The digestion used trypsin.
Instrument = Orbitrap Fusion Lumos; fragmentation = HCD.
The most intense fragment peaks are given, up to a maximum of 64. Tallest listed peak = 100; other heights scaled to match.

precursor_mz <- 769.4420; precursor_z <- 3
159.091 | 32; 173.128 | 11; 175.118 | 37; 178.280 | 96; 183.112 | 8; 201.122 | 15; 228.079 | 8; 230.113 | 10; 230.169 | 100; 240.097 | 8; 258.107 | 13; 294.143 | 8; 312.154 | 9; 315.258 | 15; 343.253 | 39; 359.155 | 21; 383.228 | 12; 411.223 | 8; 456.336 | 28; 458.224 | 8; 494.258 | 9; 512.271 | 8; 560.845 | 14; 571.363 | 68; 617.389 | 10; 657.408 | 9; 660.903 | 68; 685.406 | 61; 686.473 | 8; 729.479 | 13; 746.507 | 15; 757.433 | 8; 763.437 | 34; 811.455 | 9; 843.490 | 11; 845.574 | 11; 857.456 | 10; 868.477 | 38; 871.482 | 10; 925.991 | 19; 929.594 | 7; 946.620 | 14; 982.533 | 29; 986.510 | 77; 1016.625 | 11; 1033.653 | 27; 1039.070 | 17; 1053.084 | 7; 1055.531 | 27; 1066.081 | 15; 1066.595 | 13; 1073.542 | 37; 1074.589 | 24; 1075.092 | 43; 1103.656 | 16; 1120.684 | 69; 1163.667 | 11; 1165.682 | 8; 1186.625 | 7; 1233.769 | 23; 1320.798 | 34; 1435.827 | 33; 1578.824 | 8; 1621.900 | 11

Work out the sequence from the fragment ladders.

Neutral mass 2305.304 Da (precursor m/z 769.4420, 3+).

y ions read from the C-terminal end; the starting point is water plus a proton (19.018):
y1 175.118: +156.100 = R
y 746.507: +571.389 = a gap, not read here
y 845.574: +99.067 = V
y 946.620: +101.046 = T
y 1033.653: +87.033 = S
y 1120.684: +87.031 = S
y 1233.769: +113.085 = L/I
y 1320.798: +87.029 = S
y 1435.827: +115.029 = D
y 1621.900: +186.073 = W
Spacing between the final y ion and MH+: 684.41 = a gap, not read here

The b ladder begins at 1.007 (a proton) and is read from the N-terminus:
b1 343.253: +342.246 = L/I with the terminal +229.16
b2 456.336: +113.083 = L/I
b3 571.363: +115.027 = D
b4 685.406: +114.043 = N
b5 871.482: +186.076 = W
b6 986.510: +115.028 = D
b7 1073.542: +87.032 = S
b8 1186.625: +113.083 = L/I

Putting the steps together: (+229.16)-LLDNWDSLSSTV(571.389 Da)R. This is not a full sequence. Any L could be I.

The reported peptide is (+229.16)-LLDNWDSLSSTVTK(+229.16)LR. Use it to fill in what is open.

571.389 = TK(+229.16)L (calculated 571.390)
Its calculated mass is 2305.305 Da, and the precursor gives 2305.304.

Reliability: near certain, 99%
Interpreted peaks: 175.118 (y1), 746.507 (y4), 845.574 (y5), 946.620 (y6), 1033.653 (y7), 1120.684 (y8), 560.845 (y8++), 1233.769 (y9), 617.389 (y9++), 1320.798 (y10), 660.903 (y10++), 1435.827 (y11), 1621.900 (y12), 811.455 (y12++), 868.477 (y13++), 925.991 (y14++), 982.533 (y15++), 343.253 (b1), 456.336 (b2), 571.363 (b3), 685.406 (b4), 871.482 (b5), 986.510 (b6), 1073.542 (b7), 1186.625 (b8), 1066.595 (b15++), 729.479 (y4-NH3), 929.594 (y6-NH3), 1016.625 (y7-NH3), 1103.656 (y8-NH3), 1055.531 (b7-H2O), 315.258 (a1), 657.408 (a4), 843.490 (a5), 763.437 (precursor-H2O+++), 173.128 (SL-CO internal), 183.112 (SL-H2O internal), 201.122 (SL internal), 159.091 (immonium W), 230.169 (tag ion)